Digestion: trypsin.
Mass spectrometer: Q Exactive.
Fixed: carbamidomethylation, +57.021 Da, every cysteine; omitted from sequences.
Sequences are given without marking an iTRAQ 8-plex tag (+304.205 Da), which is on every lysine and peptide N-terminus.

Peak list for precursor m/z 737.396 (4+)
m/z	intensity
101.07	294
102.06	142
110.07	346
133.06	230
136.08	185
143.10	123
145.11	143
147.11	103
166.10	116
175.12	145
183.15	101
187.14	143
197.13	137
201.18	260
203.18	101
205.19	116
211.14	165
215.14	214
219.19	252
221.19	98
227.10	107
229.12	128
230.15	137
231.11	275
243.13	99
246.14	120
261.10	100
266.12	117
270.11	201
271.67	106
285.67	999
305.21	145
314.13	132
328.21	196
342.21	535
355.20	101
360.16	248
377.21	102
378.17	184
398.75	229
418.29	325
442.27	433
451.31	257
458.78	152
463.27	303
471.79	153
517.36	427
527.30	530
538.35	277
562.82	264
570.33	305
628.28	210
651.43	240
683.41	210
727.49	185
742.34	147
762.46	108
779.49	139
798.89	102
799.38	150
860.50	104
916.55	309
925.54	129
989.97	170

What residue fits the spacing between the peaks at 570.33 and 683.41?
The gap amounts to 113.08; the matching residue is leucine or isoleucine (L/I) at residue mass 113.08.

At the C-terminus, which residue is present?
Lysine, K.

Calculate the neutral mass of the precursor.
The m/z less the proton mass (1.00728), all multiplied by 4, is 2945.555 Da.

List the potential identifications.
* HQILEQAVEDYAETVHQLSK (almost certain)

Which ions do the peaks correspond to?
immonium Q at 101.07, immonium E at 102.06, immonium H at 110.07, immonium Y at 136.08, internal-LE-CO at 215.14, internal-VE at 229.12, internal-LE at 243.13, internal-HQ at 266.12, b2^2 at 285.67, intact tag at 305.21, b3^2 at 342.21, b4^2 at 398.75, b1 at 442.27, y1 at 451.31, y5^2 at 458.78, b5^2 at 463.27, b6^2 at 527.30, y2 at 538.35, b7^2 at 562.82, b2 at 570.33, y3 at 651.43, b3 at 683.41, y4-NH3 at 762.46, y4 at 779.49, y5 at 916.55, b5 at 925.54

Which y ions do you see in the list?
y1, y2, y3, y4 and y5.